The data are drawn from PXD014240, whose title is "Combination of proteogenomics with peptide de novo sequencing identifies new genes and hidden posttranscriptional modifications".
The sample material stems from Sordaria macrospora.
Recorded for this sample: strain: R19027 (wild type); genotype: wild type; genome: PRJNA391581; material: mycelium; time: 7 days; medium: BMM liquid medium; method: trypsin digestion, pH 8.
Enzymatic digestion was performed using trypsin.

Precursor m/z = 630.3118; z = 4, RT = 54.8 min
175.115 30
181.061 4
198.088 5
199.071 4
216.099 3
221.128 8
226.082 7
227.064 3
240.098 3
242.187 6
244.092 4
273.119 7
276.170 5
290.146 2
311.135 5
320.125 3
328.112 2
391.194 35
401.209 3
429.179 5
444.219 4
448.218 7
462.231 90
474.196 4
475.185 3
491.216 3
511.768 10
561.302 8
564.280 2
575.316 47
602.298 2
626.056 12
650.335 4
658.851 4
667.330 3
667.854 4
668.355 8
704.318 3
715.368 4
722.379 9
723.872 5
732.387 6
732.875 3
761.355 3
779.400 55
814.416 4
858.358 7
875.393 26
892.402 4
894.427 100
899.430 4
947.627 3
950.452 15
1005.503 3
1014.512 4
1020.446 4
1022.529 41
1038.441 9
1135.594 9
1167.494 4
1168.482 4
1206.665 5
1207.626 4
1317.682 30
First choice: QDTFKTGNYEQALKDGFLATDR
Reliability: 0.99
Modified residues: none | Mass error: +1.8 ppm | Share of listed intensity explained: 80% | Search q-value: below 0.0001 | Source protein: Protein phosphatase 2C homolog 2 (SMACR_06516, A0A8S8ZGC1) | Residues: 90-111
Annotated peaks: 290.146 y_2, 391.194 y_3, 462.231 y_4, 575.316 y_5, 722.379 y_6, 779.400 y_7, 894.427 y_8, 1022.529 y_9, 511.768 y_9++, 1135.594 y_10, 1206.665 y_11, 667.854 y_12++, 732.387 y_13++, 899.430 y_16++, 244.092 b_2, 892.402 b_8, 273.119 y_2-NH3, 444.219 y_4-H2O, 1005.503 y_9-NH3, 1317.682 y_12-NH3, 658.851 y_12-H2O++, 723.872 y_13-NH3++, 226.082 b_2-H2O, 227.064 b_2-NH3, 328.112 b_3-NH3, 474.196 b_4-H2O, 475.185 b_4-NH3, 602.298 b_5-H2O, 704.318 b_6-NH3, 761.355 b_7-NH3, 875.393 b_8-NH3, 1038.441 b_9-NH3, 1167.494 b_10-NH3, 216.099 a_2, 626.056 p-NH3++++, 242.187 internal LK, 276.170 internal FK, 320.125 internal DGF, 448.218 internal KDGF